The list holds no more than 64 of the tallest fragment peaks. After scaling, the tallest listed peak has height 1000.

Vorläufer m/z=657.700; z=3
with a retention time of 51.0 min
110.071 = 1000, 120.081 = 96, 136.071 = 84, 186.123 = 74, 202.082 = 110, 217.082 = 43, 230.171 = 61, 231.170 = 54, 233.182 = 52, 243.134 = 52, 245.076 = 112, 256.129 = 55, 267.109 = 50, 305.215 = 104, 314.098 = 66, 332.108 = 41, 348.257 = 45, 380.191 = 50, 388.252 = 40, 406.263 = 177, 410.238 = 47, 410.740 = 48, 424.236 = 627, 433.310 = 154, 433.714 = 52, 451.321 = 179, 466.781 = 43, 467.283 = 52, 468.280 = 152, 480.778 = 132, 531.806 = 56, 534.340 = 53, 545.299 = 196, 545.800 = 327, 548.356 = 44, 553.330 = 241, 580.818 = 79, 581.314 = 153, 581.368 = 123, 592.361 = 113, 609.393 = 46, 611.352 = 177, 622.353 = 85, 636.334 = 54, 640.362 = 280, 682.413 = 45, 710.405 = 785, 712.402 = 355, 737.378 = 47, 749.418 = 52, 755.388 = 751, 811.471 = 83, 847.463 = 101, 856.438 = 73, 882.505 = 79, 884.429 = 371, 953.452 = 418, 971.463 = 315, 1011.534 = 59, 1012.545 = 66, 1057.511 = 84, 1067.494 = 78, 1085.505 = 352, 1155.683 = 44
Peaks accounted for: 451.321 y1 +K[TMTpro], 611.352 y2 +C[Carbamidomethyl], 712.402 y3 +T, 811.471 y4 +V, 882.505 y5 +A, 468.280 b1 +[TMTpro]-Y, 581.368 b2 +I, 710.405 b3 +E, 847.463 b4 +H, 424.236 b4^2+, 480.778 b5^2+ +L, 545.299 b6^2+ +E, 580.818 b7^2+ +A, 433.310 y1-H2O, 682.413 a3, 243.134 int. IE, 267.109 int. EH, 380.191 int. IEH, 110.071 immonium H, 305.215 intact tag
Leading candidate: [TMTpro]-YIEHLEAVTC[Carbamidomethyl]K[TMTpro]
Confidence in the match: very strong, 99%
Mods: a TMTpro tag on the N-terminus, carbamidomethylation on C10 and a TMTpro tag on K11 | Monoisotopic mass: 1970.0792 Da | Share of listed intensity explained: 45% | Backbone bonds with an ion: 10 of 10 | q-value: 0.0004 | Protein's organism: Homo sapiens | Observed mass: 1970.078 Da | Residues the ladder does not order: none

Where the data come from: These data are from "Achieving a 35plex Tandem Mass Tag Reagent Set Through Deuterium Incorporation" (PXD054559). The sample was sourced from Homo sapiens. Sample details: material: cells. Proteins were proteolysed with trypsin. Peptides were fragmented with HCD.